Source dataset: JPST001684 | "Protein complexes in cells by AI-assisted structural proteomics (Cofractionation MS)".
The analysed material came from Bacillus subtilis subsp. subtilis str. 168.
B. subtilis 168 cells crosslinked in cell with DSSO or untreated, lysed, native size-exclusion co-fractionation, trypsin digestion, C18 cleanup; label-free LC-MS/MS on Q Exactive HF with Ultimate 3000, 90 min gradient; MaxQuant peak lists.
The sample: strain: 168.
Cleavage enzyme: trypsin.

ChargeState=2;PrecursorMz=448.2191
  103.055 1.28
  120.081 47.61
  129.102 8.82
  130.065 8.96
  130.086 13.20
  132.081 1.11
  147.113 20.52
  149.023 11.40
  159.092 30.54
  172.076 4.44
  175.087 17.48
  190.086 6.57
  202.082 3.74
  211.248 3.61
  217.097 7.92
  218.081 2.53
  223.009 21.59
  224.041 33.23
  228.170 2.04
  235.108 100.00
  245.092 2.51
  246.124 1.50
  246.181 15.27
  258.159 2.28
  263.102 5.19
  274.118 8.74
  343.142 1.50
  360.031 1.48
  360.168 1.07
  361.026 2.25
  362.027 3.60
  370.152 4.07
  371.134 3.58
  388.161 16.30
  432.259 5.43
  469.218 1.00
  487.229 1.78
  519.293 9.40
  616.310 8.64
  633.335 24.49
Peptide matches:
1. DFNSWVK, probability 99%
Modifications: none
Elemental formula: C42H58N10O12
Theoretical neutral mass: 894.4236 Da
Error: +0.1 ppm
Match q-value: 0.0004
Species: Bacillus subtilis
Precursor neutral mass: 894.424 Da
Assigned peaks: 147.113 is y(1); 246.181 is y(2); 432.259 is y(3); 519.293 is y(4); 633.335 is y(5); 263.102 is b(2); 129.102 is y(1)-H2O; 130.086 is y(1)-NH3; 228.170 is y(2)-H2O; 616.310 is y(5)-NH3; 245.092 is b(2)-H2O; 235.108 is a(2); 202.082 is internal NS; 246.124 is internal SW-CO; 274.118 is internal SW; 370.152 is internal NSW-H2O; 388.161 is internal NSW; 487.229 is internal NSWV; 120.081 is immonium F; 159.092 is immonium W